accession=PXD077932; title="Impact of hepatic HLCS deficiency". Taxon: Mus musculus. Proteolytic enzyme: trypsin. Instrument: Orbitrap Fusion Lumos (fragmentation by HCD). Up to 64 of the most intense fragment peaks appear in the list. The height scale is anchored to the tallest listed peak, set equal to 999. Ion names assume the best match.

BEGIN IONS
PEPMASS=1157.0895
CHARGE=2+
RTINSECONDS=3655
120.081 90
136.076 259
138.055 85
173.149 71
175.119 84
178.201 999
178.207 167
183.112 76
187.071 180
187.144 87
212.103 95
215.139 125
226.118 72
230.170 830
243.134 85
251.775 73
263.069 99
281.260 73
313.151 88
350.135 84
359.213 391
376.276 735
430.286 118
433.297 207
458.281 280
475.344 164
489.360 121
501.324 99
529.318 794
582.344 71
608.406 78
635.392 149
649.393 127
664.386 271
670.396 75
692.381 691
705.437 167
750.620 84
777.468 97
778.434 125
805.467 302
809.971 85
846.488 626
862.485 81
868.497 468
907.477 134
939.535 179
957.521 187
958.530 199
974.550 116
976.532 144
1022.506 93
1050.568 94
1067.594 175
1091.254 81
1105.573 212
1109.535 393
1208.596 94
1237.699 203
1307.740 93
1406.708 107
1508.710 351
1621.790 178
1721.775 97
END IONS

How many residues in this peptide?
16 amino acid residues.

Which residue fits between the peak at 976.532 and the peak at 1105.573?
That is a gap of 129.041, so it matches glutamate (E) (residue mass 129.043).

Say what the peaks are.
376.276 y1 +K(+229.16), 489.360 y2 +L, 649.393 y3 +C(+57.02), 778.434 y4 +E, 907.477 y5 +E, 1022.506 y6 +D, 1109.535 y7 +S, 1208.596 y8 +V, 1508.710 y11 +GNE, 1621.790 y12 +L, 359.213 b1 +(+229.16)-E, 458.281 b2 +V, 529.318 b3 +A, 692.381 b4 +Y, 805.467 b5 +L, 862.485 b6 +G, 976.532 b7 +N, 1105.573 b8 +E, 1406.708 b11 +VSD, 430.286 a2, 501.324 a3, 664.386 a4, 777.468 a5, 136.076 imm. Y, 230.170 whole tag

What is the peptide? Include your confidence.
(+229.16)-EVAYLGNEVSDEEC(+57.02)LK(+229.16) [99%]

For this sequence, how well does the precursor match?
+1.4 ppm, based on a calculated m/z of 1157.0879.

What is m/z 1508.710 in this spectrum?
The peak at m/z 1508.710 is the ion y11, which here means the last 11 residues (GNEVSDEECLK), charge 1+.